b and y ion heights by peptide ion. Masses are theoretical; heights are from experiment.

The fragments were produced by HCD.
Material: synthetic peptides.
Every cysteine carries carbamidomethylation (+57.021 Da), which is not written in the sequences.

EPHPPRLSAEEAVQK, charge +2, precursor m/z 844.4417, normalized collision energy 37
1413.712[150] "b13";
1324.722[999] "y12";
1314.644[152] "b12";
1243.607[330] "b11";
1227.669[168] "y11";
1114.564[153] "b10";
985.521[115] "b9";
779.920[385] "y14 2+";
731.394[400] "y13 2+";
662.865[506] "y12 2+";
657.826[323] "b12 2+";
445.277[165] "y4";
374.240[135] "y3";
364.162[806] "b3";
275.171[612] "y2";
147.113[469] "y1"

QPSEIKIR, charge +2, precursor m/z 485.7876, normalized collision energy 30
842.509[19] "y7";
796.456[45] "b7";
745.457[979] "y6";
658.425[134] "y5";
529.382[630] "y4";
421.758[202] "y7 2+";
416.298[999] "y3";
373.232[360] "y6 2+";
329.716[25] "y5 2+";
288.203[386] "y2";
265.195[52] "y4 2+";
226.119[57] "b2";
175.119[580] "y1"

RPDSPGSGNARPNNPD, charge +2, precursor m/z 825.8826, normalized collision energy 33
1397.604[154] "y14";
1282.577[767] "y13";
1195.545[156] "y12";
759.364[115] "b15 2+";
710.837[194] "b14 2+";
556.236[68] "y5";
548.268[195] "b11 2+";
456.220[141] "b4";
369.188[999] "b3";
254.161[306] "b2";
231.098[171] "y2"

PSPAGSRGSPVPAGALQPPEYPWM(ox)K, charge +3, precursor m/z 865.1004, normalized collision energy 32
1530.802[190] "b17";
1402.744[125] "b16";
1289.660[155] "b15";
1248.621[27] "y24 2+";
1161.601[60] "b13";
1063.492[999] "y8";
1057.537[28] "b22 2+";
993.511[704] "b11";
966.439[202] "y7";
927.479[20] "b20 2+";
869.386[54] "y6";
797.390[77] "b9";
765.905[57] "b17 2+";
740.344[166] "y5";
701.875[112] "b16 2+";
653.337[43] "b7";
645.333[409] "b15 2+";
609.815[220] "b14 2+";
581.304[62] "b13 2+";
577.280[440] "y4";
545.786[95] "b12 2+";
532.250[526] "y8 2+";
497.259[127] "b11 2+";
483.723[93] "y7 2+";
480.228[55] "y3";
447.725[47] "b10 2+";
355.683[33] "b8 2+";
353.182[29] "b4";
294.148[97] "y2";
282.145[20] "b3";
185.092[193] "b2";
147.113[65] "y1"

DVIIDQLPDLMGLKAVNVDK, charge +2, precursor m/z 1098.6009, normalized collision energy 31
1755.931[83] "y16";
1512.845[124] "y14";
1399.761[999] "y13";
1302.709[34] "y12";
1253.645[120] "b11";
1187.682[122] "y11";
1074.598[98] "y10";
991.553[38] "y18 2+";
943.557[187] "y9";
935.011[49] "y17 2+";
886.536[32] "y8";
878.469[68] "y16 2+";
820.956[51] "y15 2+";
797.440[276] "b7";
773.452[131] "y7";
756.926[45] "y14 2+";
700.384[135] "y13 2+";
684.356[325] "b6";
645.357[147] "y6";
574.320[71] "y5";
556.298[164] "b5";
475.251[125] "y4";
441.271[301] "b4";
361.208[40] "y3";
328.187[858] "b3";
262.140[105] "y2";
215.103[414] "b2";
147.113[77] "y1"

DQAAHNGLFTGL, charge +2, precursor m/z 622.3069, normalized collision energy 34
1112.512[62] "b11";
1055.490[67] "b10";
1000.521[67] "y10";
954.443[414] "b9";
929.484[19] "y9";
858.447[40] "y8";
807.374[999] "b8";
694.290[473] "b7";
637.269[209] "b6";
556.760[15] "b11 2+";
528.249[45] "b10 2+";
523.226[278] "b5";
477.725[20] "b9 2+";
437.239[58] "y4";
404.191[45] "b8 2+";
386.167[56] "b4";
347.649[62] "b7 2+";
315.130[168] "b3";
290.171[511] "y3";
244.093[470] "b2";
189.123[968] "y2";
132.102[597] "y1"

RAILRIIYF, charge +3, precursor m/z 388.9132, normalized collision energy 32
836.583[74] "b7";
500.327[182] "b8 2+";
454.314[66] "b4";
418.795[680] "b7 2+";
362.253[454] "b6 2+";
341.230[58] "b3";
329.150[73] "y2";
305.711[999] "b5 2+";
166.086[759] "y1"

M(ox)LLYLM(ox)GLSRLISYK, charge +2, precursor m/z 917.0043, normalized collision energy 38
1572.882[39] "y13";
1459.798[164] "y12";
1296.734[150] "y11";
1183.650[155] "y10";
1036.615[524] "y9";
979.594[88] "y8";
866.509[170] "y7";
786.945[66] "y13 2+";
779.477[61] "y6";
648.871[47] "y11 2+";
623.376[38] "y5";
605.820[44] "b10 2+";
537.274[87] "b4";
510.292[101] "y4";
397.208[266] "y3";
374.211[999] "b3";
310.176[203] "y2";
261.127[879] "b2";
147.113[279] "y1"

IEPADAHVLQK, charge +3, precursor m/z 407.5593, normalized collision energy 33
881.484[675] "y8";
833.415[71] "b8";
810.447[607] "y7";
695.420[392] "y6";
624.383[375] "y5";
489.772[898] "y9 2+";
487.324[463] "y4";
441.246[502] "y8 2+";
417.211[61] "b8 2+";
405.727[183] "y7 2+";
388.255[571] "y3";
348.214[246] "y6 2+";
312.695[168] "y5 2+";
275.171[324] "y2";
244.166[23] "y4 2+";
243.134[999] "b2";
147.113[608] "y1"

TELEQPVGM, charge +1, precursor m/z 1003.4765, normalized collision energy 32
601.283[90] "b5";
473.224[290] "b4";
403.201[999] "y4";
344.182[331] "b3";
306.148[92] "y3";
231.098[600] "b2"

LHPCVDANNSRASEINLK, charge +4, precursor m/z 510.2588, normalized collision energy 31
907.409[39] "b8";
793.366[123] "b7";
776.352[38] "b14 2+";
774.436[52] "y7";
765.897[65] "y14 2+";
722.329[404] "b6";
716.363[891] "y13 2+";
703.398[59] "y6";
658.849[928] "y12 2+";
642.315[38] "y17 3+";
623.331[951] "y11 2+";
616.366[59] "y5";
607.302[273] "b5";
596.628[68] "y16 3+";
566.309[808] "y10 2+";
508.234[977] "b4";
487.324[184] "y4";
465.772[47] "y8 2+";
374.240[189] "y3";
361.668[173] "b6 2+";
348.203[57] "b3";
304.155[47] "b5 2+";
260.197[275] "y2";
254.620[96] "b4 2+";
251.150[999] "b2";
244.166[10] "y4 2+";
147.113[402] "y1"

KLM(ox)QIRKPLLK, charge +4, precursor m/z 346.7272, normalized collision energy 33
867.614[29] "y7";
786.465[55] "b6";
754.530[16] "y6";
598.429[26] "y5";
571.858[115] "y9 2+";
562.852[34] "b9 2+";
498.340[194] "y8 2+";
470.334[169] "y4";
434.311[112] "y7 2+";
419.269[19] "y10 3+";
393.736[46] "b6 2+";
389.222[32] "b3";
377.769[34] "y6 2+";
373.281[118] "y3";
332.562[23] "y8 3+";
260.197[453] "y2";
242.186[133] "b2";
235.670[140] "y4 2+";
147.113[999] "y1"

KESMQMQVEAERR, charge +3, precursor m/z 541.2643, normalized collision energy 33
1018.510[10] "y8";
863.375[13] "b7";
759.411[19] "y6";
747.345[936] "y12 2+";
735.316[16] "b6";
724.337[10] "b12 2+";
682.824[999] "y11 2+";
660.342[28] "y5";
639.308[119] "y10 2+";
573.788[121] "y9 2+";
531.300[42] "y4";
509.759[85] "y8 2+";
460.263[5] "y3";
444.238[29] "y7 2+";
432.191[7] "b7 2+";
380.209[22] "y6 2+";
345.177[11] "b3";
331.220[80] "y2";
330.675[14] "y5 2+";
302.642[4] "b5 2+";
266.154[52] "y4 2+";
258.145[43] "b2";
175.119[154] "y1";
173.092[4] "b3 2+";
166.114[133] "y2 2+"

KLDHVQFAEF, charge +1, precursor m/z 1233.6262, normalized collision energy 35
1105.531[14] "y9";
1068.547[255] "b9";
992.447[43] "y8";
939.505[276] "b8";
877.420[151] "y7";
868.468[334] "b7";
721.399[391] "b6";
593.341[999] "b5";
513.234[17] "y4";
494.272[651] "b4";
357.213[122] "b3"